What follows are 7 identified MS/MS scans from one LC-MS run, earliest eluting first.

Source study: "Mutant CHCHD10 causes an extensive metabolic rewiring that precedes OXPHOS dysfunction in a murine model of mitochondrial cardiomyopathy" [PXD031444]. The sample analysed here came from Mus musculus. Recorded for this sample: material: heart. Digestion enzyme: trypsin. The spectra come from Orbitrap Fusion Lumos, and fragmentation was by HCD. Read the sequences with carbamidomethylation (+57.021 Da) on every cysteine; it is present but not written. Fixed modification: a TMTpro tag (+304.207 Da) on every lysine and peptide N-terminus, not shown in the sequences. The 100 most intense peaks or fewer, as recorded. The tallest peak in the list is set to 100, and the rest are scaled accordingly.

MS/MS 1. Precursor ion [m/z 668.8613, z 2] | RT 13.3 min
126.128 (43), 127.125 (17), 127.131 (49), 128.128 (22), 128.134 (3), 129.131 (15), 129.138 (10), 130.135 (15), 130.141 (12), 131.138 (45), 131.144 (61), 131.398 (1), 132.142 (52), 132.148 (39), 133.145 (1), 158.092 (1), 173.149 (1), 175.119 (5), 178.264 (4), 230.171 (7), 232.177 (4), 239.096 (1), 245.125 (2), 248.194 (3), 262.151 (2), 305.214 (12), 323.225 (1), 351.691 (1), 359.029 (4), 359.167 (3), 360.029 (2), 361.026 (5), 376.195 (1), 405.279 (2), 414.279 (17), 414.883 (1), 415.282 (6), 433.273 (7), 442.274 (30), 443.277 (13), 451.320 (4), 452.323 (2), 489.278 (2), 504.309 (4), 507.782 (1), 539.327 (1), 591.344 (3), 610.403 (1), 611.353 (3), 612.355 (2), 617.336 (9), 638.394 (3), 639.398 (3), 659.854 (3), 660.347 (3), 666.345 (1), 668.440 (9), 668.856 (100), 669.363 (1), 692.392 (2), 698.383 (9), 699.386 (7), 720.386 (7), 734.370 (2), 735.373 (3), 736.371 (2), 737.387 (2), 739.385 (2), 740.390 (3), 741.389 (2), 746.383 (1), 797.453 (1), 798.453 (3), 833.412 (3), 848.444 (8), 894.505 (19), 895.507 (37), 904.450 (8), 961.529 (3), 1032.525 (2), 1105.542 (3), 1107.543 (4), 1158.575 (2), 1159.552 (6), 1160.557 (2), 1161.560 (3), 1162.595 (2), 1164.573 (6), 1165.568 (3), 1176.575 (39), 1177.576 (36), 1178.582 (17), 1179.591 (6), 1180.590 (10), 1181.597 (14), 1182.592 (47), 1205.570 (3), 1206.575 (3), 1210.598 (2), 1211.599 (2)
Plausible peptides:
  QASEQLNSR: 0.99
Theoretical neutral mass: 1335.7067 Da; Backbone bonds with an ion: 8 of 8; Organism: Mus musculus
Peak assignments: 131.14 reporter, 132.14 reporter, 127.13 reporter, 131.14 reporter, 126.13 reporter, 132.15 reporter, 128.13 reporter, 127.13 reporter, 129.13 reporter, 130.14 reporter, 130.14 reporter, 305.21 cleaved tag, 129.14 reporter, 617.34 y5, 848.44 b5, 904.45 y8, 433.27 b1, 720.39 b4, 175.12 y1, 504.31 b2, 833.41 y7, 591.34 b3, 659.85 parent-H2O++, 359.17 y3-NH3, 961.53 b6, 660.35 parent-NH3++, 128.13 reporter, 262.15 y2, 489.28 y4, 405.28 a1, 1162.60 b8, 245.13 y2-NH3, 692.39 a4, 376.20 y3, 158.09 y1-NH3, 746.38 y6, 133.15 reporter

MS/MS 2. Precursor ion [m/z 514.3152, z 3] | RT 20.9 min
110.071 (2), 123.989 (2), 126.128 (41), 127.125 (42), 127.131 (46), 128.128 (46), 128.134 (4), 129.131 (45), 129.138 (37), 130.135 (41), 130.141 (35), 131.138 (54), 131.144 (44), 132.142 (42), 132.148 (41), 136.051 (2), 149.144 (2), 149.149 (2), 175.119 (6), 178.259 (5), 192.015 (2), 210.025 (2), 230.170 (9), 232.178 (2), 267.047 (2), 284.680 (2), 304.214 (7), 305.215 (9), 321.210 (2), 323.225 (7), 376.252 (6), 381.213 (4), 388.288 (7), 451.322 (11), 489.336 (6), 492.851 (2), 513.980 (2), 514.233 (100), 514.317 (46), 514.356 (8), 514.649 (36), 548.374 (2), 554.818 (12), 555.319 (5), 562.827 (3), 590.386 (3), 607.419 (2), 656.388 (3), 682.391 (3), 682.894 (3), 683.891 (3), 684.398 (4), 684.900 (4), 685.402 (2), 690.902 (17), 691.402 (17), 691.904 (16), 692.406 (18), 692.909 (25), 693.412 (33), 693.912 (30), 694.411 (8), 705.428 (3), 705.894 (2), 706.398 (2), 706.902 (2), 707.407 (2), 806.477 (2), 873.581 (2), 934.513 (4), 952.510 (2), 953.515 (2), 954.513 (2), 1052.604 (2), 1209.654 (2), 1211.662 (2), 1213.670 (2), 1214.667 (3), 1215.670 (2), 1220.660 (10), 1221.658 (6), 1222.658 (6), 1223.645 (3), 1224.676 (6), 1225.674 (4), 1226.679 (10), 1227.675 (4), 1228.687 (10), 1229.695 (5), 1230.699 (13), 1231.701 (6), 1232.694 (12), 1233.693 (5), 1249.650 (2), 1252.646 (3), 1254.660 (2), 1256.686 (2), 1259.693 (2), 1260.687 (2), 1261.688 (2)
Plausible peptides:
  ALTQTDRK: 0.90
Theoretical neutral mass: 1539.9230 Da; Backbone bonds with an ion: 5 of 7; Organism: Mus musculus
Peak assignments: 131.14 reporter, 128.13 reporter, 127.13 reporter, 514.32 parent+++, 129.13 reporter, 131.14 reporter, 132.14 reporter, 127.13 reporter, 132.15 reporter, 130.14 reporter, 126.13 reporter, 129.14 reporter, 514.65 parent+++ iso1, 130.14 reporter, 451.32 y1, 305.22 cleaved tag, 304.21 y2++, 376.25 b1, 489.34 b2, 128.13 reporter, 934.51 b6, 590.39 b3, 705.43 y3-NH3, 806.48 y4-NH3, 607.42 y2, 1052.60 y6

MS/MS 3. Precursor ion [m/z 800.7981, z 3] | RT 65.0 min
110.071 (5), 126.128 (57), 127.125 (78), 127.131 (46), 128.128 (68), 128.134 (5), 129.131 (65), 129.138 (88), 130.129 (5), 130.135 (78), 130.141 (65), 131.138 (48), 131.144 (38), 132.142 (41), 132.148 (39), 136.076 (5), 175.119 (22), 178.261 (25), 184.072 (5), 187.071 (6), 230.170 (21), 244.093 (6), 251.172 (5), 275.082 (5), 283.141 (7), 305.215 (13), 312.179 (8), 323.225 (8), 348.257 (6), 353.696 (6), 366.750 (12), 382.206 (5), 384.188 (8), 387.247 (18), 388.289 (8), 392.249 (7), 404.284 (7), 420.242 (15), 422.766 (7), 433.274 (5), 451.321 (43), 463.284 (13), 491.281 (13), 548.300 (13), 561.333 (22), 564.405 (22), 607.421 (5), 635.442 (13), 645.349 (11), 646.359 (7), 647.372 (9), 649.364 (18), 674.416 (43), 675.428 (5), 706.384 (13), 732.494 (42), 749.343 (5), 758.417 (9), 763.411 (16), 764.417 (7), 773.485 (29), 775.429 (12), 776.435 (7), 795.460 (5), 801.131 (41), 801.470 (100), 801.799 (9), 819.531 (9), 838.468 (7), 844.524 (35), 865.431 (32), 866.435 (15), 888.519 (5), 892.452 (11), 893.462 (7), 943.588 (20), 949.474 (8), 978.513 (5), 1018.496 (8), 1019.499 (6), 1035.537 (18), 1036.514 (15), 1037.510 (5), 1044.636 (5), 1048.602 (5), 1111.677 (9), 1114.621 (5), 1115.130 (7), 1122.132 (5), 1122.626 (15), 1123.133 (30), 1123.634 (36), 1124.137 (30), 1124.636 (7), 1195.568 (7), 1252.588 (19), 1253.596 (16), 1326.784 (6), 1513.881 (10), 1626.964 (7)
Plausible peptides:
  DQVQISTGSALFIEKR: 0.90
Theoretical neutral mass: 2399.3670 Da; Backbone bonds with an ion: 7 of 15; Organism: Mus musculus
Peak assignments: 129.14 reporter, 130.14 reporter, 127.13 reporter, 128.13 reporter, 129.13 reporter, 130.14 reporter, 126.13 reporter, 131.14 reporter, 127.13 reporter, 132.14 reporter, 132.15 reporter, 131.14 reporter, 175.12 y1, 420.24 b1, 305.22 cleaved tag, 548.30 b2, 775.43 b4, 647.37 b3, 776.44 b4 iso1, 392.25 a1, 888.52 b5, 128.13 reporter, 607.42 y2, 130.13 reporter

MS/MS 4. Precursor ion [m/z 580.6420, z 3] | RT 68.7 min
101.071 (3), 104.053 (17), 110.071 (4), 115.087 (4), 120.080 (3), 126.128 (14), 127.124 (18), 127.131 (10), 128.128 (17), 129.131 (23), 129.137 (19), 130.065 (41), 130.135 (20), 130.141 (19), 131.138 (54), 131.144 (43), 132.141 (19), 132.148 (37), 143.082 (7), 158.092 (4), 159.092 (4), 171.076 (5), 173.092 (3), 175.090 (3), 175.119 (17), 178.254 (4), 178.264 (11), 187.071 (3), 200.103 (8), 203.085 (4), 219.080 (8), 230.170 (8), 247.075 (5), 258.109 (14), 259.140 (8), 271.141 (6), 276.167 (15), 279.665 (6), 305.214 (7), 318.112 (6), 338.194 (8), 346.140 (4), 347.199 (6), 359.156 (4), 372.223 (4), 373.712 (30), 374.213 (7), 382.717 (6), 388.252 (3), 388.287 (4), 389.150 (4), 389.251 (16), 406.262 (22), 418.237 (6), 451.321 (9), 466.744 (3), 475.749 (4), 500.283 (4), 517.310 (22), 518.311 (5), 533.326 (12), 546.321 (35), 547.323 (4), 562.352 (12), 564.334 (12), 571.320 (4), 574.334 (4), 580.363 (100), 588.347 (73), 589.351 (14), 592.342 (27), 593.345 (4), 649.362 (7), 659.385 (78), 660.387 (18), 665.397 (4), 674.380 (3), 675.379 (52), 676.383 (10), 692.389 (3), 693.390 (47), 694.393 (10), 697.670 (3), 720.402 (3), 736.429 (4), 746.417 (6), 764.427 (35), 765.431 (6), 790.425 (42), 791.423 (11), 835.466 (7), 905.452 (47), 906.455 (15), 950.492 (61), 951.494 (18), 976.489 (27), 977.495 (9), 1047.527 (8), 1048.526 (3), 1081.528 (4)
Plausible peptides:
  TWTAADMAAQITR: 0.99
Theoretical neutral mass: 1738.8997 Da; Backbone bonds with an ion: 12 of 12
Peak assignments: 659.39 y6, 588.35 y5, 950.49 b6, 131.14 reporter, 675.38 b3-H2O, 693.39 b3, 905.45 y8, 131.14 reporter, 790.43 y7, 132.15 reporter, 764.43 b4, 592.34 b2, 976.49 y9, 129.13 reporter, 517.31 y4, 406.26 b1, 130.14 reporter, 129.14 reporter, 132.14 reporter, 130.14 reporter, 127.12 reporter, 660.39 y6 iso1, 951.49 b6 iso1, 175.12 y1, 128.13 reporter, 104.05 immonium M, 389.25 y3, 906.46 y8 iso1, 276.17 y2, 126.13 reporter, 258.11 int. AAD, 589.35 y5 iso1, 791.42 y7 iso1, 676.38 b3-H2O iso1, 127.13 reporter, 694.39 b3 iso1, 977.50 y9 iso1, 1047.53 y10, 200.10 int. AQ, 219.08 int. DM-CO, 259.14 y2-NH3, 835.47 b5, 305.21 cleaved tag, 143.08 int. AA, 765.43 b4 iso1, 271.14 int. AAQ, 746.42 b4-H2O, 318.11 int. ADM, 247.08 int. DM, 518.31 y4 iso1, 500.28 y4-NH3, 372.22 y3-NH3, 359.16 int. TAAD, 665.40 a3, 159.09 immonium W, 115.09 int. AA-CO, 571.32 y5-NH3, 389.15 int. AADM, 574.33 b2-H2O, 203.09 int. MA, 736.43 a4, 158.09 y1-NH3, 1081.53 b7, 593.35 b2 iso1, 175.09 int. MA-CO, 1048.53 y10 iso1, 173.09 int. TA, 101.07 immonium Q, 187.07 int. AD

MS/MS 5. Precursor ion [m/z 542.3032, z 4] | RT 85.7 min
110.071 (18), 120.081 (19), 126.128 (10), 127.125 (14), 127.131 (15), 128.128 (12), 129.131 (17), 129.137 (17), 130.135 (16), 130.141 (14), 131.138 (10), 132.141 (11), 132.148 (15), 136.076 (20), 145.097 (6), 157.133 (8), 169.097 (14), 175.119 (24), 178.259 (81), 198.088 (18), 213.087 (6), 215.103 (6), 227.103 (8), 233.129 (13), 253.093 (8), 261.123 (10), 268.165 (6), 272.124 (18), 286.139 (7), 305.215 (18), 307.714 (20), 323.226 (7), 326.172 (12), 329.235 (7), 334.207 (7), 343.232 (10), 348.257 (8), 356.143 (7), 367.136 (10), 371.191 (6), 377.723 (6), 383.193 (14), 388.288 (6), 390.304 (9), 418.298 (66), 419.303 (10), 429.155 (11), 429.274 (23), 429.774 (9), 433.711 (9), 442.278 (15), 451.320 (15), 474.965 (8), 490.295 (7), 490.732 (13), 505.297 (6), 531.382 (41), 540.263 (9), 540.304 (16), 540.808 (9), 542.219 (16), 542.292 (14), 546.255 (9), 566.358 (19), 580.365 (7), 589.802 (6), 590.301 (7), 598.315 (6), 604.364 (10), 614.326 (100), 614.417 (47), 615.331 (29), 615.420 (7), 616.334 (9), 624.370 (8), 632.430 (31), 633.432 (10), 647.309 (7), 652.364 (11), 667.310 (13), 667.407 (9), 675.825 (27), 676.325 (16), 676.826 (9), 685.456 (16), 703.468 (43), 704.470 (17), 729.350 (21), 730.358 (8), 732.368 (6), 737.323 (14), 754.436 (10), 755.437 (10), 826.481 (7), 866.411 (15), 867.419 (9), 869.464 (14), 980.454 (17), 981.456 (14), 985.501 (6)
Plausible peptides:
  LITAIGDVVNHDPAVGDR: 0.99
Theoretical neutral mass: 2165.1765 Da; Backbone bonds with an ion: 13 of 17; Organism: Mus musculus
Peak assignments: 614.33 y6, 418.30 b1, 614.42 b3-H2O, 703.47 b4, 531.38 b2, 632.43 b3, 615.33 y6 iso1, 675.83 y13++, 175.12 y1, 729.35 y7, 272.12 int. GDV, 305.22 cleaved tag, 110.07 immonium H, 980.45 y9, 129.13 reporter, 129.14 reporter, 704.47 b4 iso1, 676.33 y13++ iso1, 130.14 reporter, 685.46 b4-H2O, 132.15 reporter, 127.13 reporter, 866.41 y8, 130.14 reporter, 169.10 int. PA, 127.13 reporter, 981.46 y9 iso1, 383.19 int. DPAV, 667.31 y13-NH3++, 490.73 y9++, 128.13 reporter, 132.14 reporter, 633.43 b3 iso1, 419.30 b1 iso1, 367.14 int. NHD, 131.14 reporter, 126.13 reporter, 433.71 y8++, 867.42 y8 iso1, 390.30 a1, 540.26 y10++, 616.33 y6 iso2, 676.83 y13++ iso2, 730.36 y7 iso1, 253.09 int. HD, 286.14 int. IGD, 615.42 b3-H2O iso1, 590.30 y11++ iso1, 647.31 y12++, 213.09 int. DP, 589.80 y11++, 732.37 y14++, 215.10 int. DV, 268.17 int. PAV, 371.19 int. GDVV

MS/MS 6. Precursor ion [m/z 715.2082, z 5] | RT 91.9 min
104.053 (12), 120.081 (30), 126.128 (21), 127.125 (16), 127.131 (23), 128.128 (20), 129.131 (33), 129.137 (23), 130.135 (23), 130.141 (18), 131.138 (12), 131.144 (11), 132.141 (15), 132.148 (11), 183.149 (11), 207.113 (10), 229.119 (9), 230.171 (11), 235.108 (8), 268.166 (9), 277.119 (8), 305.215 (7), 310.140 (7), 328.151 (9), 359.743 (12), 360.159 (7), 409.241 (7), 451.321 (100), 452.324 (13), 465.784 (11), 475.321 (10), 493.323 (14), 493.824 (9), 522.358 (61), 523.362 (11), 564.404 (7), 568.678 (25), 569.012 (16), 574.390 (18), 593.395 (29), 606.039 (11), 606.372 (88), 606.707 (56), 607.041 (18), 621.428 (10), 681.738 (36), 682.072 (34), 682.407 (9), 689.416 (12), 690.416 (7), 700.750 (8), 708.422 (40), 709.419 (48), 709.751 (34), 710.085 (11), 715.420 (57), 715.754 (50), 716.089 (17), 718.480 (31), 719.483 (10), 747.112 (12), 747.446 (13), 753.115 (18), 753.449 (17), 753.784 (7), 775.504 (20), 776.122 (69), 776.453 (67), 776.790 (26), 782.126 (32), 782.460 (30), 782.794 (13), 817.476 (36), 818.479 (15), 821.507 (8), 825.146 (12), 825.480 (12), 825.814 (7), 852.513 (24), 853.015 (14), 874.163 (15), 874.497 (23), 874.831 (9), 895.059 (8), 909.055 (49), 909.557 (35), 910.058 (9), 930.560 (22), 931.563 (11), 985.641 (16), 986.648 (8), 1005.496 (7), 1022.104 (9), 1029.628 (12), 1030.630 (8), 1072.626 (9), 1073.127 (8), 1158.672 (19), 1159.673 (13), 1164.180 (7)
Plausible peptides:
  FKKEEEIPETISFEMLDAAK: 0.99
Theoretical neutral mass: 3571.0001 Da; Backbone bonds with an ion: 12 of 19; Organism: Mus musculus
Peak assignments: 451.32 y1, 606.37 b7+++, 522.36 y2, 606.71 b7+++ iso1, 909.06 b7++, 708.42 y4, 681.74 b9+++, 909.56 b7++ iso1, 682.07 b9+++ iso1, 129.13 reporter, 782.13 b12+++, 782.46 b12+++ iso1, 120.08 immonium F, 593.40 y3, 568.68 b6+++, 852.51 b6++, 127.13 reporter, 130.14 reporter, 874.50 b14+++ iso1, 129.14 reporter, 126.13 reporter, 128.13 reporter, 130.14 reporter, 753.12 b11+++, 607.04 b7+++ iso2, 753.45 b11+++ iso1, 127.13 reporter, 569.01 b6+++ iso1, 132.14 reporter, 874.16 b14+++, 853.02 b6++ iso1, 782.79 b12+++ iso2, 452.32 y1 iso1, 104.05 immonium M, 131.14 reporter, 131.14 reporter, 132.15 reporter, 523.36 y2 iso1, 207.11 int. SF-CO, 874.83 b14+++ iso2, 1072.63 b10++, 328.15 int. PET, 229.12 int. LD, 910.06 b7++ iso2, 1022.10 b9++, 682.41 b9+++ iso2, 1073.13 b10++ iso1, 821.51 y5, 235.11 int. SF, 277.12 int. FE, 310.14 int. PET-H2O, 753.78 b11+++ iso2, 690.42 y4-H2O, 305.22 cleaved tag, 360.16 int. MLD

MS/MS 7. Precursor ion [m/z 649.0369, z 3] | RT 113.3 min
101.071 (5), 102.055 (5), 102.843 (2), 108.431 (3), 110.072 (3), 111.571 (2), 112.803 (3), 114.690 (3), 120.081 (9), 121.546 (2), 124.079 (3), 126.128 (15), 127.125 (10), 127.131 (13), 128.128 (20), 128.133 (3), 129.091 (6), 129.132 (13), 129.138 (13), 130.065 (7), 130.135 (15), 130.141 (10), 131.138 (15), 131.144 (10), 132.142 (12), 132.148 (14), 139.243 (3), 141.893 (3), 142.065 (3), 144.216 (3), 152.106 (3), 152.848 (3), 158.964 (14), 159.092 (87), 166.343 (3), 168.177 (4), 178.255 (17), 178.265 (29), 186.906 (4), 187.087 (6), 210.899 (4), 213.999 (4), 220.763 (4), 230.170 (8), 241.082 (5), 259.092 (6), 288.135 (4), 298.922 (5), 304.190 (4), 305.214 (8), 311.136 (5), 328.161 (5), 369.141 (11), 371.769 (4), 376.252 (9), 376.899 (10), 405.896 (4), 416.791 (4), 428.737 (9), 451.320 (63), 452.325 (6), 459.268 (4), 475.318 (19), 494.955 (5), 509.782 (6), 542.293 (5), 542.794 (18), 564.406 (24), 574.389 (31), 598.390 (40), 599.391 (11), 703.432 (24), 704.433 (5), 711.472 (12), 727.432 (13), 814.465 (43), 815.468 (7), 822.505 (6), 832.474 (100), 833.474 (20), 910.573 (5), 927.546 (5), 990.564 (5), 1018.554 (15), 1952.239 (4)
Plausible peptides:
  AVVEEWLSEFK: 0.99
Theoretical neutral mass: 1944.0854 Da; Backbone bonds with an ion: 10 of 10; Organism: Mus musculus
Peak assignments: 832.47 b5, 159.09 immonium W, 451.32 y1, 814.47 y4, 598.39 y2, 574.39 b3, 703.43 b4, 128.13 reporter, 833.47 b5 iso1, 475.32 b2, 126.13 reporter, 131.14 reporter, 130.14 reporter, 1018.55 b6, 132.15 reporter, 127.13 reporter, 129.14 reporter, 129.13 reporter, 727.43 y3, 132.14 reporter, 599.39 y2 iso1, 127.13 reporter, 131.14 reporter, 130.14 reporter, 376.25 b1, 120.08 immonium F, 305.21 cleaved tag, 815.47 y4 iso1, 259.09 int. EE, 452.33 y1 iso1, 704.43 b4 iso1, 927.55 y5, 241.08 int. EE-H2O, 102.06 immonium E, 990.56 a6, 128.13 reporter